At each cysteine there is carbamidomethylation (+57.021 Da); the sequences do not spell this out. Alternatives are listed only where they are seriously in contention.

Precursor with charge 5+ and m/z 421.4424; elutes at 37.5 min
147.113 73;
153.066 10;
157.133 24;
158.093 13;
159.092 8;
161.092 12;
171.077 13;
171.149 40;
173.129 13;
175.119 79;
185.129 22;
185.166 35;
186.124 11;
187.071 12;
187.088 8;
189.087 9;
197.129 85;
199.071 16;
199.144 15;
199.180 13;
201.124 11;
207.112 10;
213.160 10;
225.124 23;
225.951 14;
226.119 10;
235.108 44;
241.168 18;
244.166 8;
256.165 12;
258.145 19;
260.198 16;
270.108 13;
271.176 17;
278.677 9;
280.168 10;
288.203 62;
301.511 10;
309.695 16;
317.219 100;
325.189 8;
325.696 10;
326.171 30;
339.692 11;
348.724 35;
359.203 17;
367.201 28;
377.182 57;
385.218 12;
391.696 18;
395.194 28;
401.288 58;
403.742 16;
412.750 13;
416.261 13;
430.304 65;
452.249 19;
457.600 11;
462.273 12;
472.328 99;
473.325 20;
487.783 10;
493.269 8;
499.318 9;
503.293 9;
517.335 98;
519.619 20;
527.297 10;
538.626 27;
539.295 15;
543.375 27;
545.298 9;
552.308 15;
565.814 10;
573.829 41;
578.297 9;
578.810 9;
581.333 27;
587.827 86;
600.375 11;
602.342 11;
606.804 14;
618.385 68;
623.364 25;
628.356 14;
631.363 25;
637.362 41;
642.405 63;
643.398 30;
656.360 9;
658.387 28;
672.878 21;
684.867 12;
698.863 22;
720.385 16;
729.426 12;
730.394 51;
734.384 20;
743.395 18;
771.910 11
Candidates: {"IRDRHPQVTAVADTAALIR": "99%"}
Modified residues: none; Formula: C90H155N31O27; Backbone bonds with an ion: 12 of 18; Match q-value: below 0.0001; Measured neutral mass: 2102.176 Da; Order not shown by the fragments: I1-D3, R4-H5, P6-Q7, V8-T9, T14-A15
Peak labels: y1-17 158.093; y1 175.119; int. AAL 256.165; y2-17 271.176; y2 288.203; int. PQV 325.189; b5^2+ 339.692; b3 385.218; y3 401.288; b7^2+ 452.249; y4 472.328; b8-17^2+ 493.269; b9^2+ 552.308; b10^2+ 587.827; b11-18^2+ 628.356; b11^2+ 637.362; b12^2+ 672.878; b13^2+ 730.394; b14-18^2+ 771.910

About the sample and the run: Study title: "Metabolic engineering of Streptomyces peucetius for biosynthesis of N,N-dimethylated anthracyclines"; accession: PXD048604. Species of origin: Streptomyces peucetius subsp. caesius. Digestion enzyme: trypsin. The measurements used Q Exactive HF as the mass spectrometer and HCD for fragmentation.